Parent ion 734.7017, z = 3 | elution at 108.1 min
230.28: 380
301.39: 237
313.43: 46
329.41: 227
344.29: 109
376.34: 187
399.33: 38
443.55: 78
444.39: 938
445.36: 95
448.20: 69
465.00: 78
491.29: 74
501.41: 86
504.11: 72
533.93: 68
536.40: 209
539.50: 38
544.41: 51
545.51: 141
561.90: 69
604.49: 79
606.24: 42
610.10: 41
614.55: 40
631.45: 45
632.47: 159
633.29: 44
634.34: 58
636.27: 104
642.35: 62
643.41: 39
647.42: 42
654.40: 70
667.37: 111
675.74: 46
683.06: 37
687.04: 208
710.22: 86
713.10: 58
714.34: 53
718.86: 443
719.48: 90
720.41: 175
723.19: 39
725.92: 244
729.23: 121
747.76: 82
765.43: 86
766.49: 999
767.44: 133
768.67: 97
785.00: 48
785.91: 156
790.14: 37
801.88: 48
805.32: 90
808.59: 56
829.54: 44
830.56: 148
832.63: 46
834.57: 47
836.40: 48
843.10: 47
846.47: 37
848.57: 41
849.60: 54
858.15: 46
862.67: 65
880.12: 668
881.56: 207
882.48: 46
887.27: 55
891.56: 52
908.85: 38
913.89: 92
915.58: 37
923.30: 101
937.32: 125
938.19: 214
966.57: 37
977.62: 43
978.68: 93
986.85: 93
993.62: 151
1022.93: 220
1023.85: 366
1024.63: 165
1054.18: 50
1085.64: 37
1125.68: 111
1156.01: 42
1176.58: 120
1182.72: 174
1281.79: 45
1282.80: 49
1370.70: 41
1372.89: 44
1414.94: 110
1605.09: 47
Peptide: none found

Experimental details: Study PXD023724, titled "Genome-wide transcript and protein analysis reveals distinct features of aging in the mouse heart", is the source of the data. The origin of the sample is Mus musculus. Cross-sectional aging study of hearts from genetically diverse Diversity Outbred mice at 6, 12 and 18 months of age, combining transcriptome and TMT proteome data to find age-related changes and genetic loci modulating them. Ten mice of mixed age and sex were labelled per TMT 10-plex batch, and each batch was fractionated. Recorded for this sample: strain: Diversity Outbred; material: heart; mixed in run: 10 mice of ages 6, 12 and 18 months, both sexes. Proteins were cut into peptides with trypsin. Run on Orbitrap Fusion, fragmented with CID. Expect fragment mass errors of up to 0.5 m/z.